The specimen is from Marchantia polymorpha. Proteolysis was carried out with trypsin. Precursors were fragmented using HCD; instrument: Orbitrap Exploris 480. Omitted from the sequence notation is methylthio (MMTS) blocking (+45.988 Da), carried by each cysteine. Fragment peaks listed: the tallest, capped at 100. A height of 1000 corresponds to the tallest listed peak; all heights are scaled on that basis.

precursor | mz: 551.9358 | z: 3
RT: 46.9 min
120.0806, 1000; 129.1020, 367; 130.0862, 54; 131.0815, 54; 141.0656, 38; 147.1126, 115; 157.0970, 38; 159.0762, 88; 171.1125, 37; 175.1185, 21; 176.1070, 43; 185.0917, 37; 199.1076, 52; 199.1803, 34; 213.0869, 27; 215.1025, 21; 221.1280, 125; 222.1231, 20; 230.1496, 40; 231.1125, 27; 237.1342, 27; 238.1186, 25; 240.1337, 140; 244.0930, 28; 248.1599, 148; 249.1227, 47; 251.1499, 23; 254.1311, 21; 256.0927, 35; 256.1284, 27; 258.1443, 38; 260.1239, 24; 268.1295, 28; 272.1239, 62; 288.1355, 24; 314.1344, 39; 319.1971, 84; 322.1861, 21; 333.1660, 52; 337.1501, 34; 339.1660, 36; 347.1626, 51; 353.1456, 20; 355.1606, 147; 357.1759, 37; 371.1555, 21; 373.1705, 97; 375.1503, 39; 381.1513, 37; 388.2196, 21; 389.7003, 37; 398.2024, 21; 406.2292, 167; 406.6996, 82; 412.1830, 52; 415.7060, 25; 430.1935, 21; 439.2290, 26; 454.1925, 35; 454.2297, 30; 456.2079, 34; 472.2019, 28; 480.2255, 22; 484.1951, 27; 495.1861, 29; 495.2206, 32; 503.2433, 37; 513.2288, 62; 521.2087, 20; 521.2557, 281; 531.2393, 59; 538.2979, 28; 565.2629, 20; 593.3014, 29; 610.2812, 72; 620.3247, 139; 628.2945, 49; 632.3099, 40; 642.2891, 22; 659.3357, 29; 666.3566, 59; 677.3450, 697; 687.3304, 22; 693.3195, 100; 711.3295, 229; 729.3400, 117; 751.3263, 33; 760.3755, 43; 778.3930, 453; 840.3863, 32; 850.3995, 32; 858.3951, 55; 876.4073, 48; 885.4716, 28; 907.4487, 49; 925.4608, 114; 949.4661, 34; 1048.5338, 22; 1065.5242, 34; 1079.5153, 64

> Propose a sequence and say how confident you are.
EKDPTGTFTGVDSATK (very high)

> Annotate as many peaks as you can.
[(120.0806, "immonium F"), (677.3450, "y_7"), (778.3930, "y_8"), (129.1020, "y_1-H2O"), (521.2557, "y_5"), (711.3295, "b_7-H2O"), (406.2292, "y_4"), (248.1599, "y_2"), (355.1606, "b_3-H2O"), (240.1337, "b_2-H2O"), (620.3247, "y_6"), (221.1280, "int(TF-CO)"), (729.3400, "b_7"), (147.1126, "y_1"), (925.4608, "y_9"), (373.1705, "b_3"), (159.0762, "int(TG)"), (319.1971, "y_3"), (610.2812, "b_6-H2O"), (272.1239, "int(GVD)"), (858.3951, "b_8-H2O"), (130.0862, "y_1-NH3"), (131.0815, "int(TG-CO)"), (199.1076, "int(PT)"), (628.2945, "b_6"), (907.4487, "y_9-H2O"), (876.4073, "b_8"), (249.1227, "int(TF)"), (760.3755, "y_8-H2O"), (230.1496, "a_2"), (632.3099, "y_13-H2O++"), (314.1344, "int(DPT)"), (375.1503, "int(DSAT)"), (258.1443, "b_2"), (141.0656, "int(TG-H2O)"), (157.0970, "int(GV)"), (357.1759, "int(PTGT)"), (503.2433, "y_5-H2O"), (171.1125, "int(PT-CO)"), (389.7003, "y_8++"), (185.0917, "int(DP-CO)"), (1065.5242, "y_11-H2O"), (454.2297, "y_9-H2O++"), (659.3357, "y_7-H2O"), (256.1284, "int(PTG)"), (213.0869, "int(DP)"), (231.1125, "int(TF-H2O)"), (238.1186, "int(PTG-H2O)"), (260.1239, "int(TGT)"), (480.2255, "b_9-H2O++"), (430.1935, "b_8-NH3++"), (388.2196, "y_4-H2O"), (371.1555, "int(DPTG)"), (215.1025, "int(VD)")]

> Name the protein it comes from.
Uncharacterized protein (AXG93_163s1270, A0A176VCA7), residues 99 to 114.

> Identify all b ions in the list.
b2, b3, b6, b7 and b8.

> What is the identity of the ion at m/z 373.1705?
m/z 373.1705 is identified as b_3, representing the first 3 residues (EKD), charge 1+.

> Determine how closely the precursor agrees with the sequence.
Theoretical m/z 551.9371; mass error -2.3 ppm.